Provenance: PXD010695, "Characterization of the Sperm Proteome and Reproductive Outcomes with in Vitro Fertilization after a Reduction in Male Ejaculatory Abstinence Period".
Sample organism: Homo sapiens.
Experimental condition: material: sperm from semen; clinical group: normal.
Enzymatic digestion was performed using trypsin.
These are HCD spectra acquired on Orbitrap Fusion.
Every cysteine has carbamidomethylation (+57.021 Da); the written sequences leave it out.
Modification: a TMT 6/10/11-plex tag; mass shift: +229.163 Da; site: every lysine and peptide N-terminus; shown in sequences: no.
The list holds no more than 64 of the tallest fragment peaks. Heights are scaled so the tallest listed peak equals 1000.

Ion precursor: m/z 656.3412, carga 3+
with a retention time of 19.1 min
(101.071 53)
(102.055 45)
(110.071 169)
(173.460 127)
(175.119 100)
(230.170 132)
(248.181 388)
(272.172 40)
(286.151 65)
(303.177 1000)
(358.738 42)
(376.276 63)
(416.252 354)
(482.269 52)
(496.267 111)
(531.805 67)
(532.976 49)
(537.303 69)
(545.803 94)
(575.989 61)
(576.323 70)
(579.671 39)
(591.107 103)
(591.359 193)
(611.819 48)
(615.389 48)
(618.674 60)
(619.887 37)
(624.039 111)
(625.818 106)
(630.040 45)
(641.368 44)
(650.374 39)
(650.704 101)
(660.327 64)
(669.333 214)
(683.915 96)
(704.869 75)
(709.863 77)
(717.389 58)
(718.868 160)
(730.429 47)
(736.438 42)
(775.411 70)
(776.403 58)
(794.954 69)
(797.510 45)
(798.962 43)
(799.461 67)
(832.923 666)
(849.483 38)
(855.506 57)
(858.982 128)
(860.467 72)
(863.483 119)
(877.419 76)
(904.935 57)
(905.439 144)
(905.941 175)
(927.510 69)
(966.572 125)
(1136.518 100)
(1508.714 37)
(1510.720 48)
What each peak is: y1 175.119, y2 303.177, y6 717.389, y7 877.419, y9 1136.518, b2^2+ 358.738, b3^2+ 416.252, b4^2+ 496.267, b5^2+ 545.803, b6^2+ 625.818, b7^2+ 669.333, b8^2+ 718.868, b9^2+ 775.411, b10^2+ 832.923, y2-17 286.151, b7-18^2+ 660.327, b8-18^2+ 709.863, Imm-Q 101.071, Imm-E 102.055, tag ion 230.170
First choice: KEN[Deamidated]CVCSVIDQR (0.99)
Modified residues: deamidation on N3; Mass error: -0.0 ppm; Bonds covered: 10 of 11; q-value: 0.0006; Protein's organism: Homo sapiens; Precursor neutral mass: 1966.002 Da; Order not shown by the fragments: K1-E2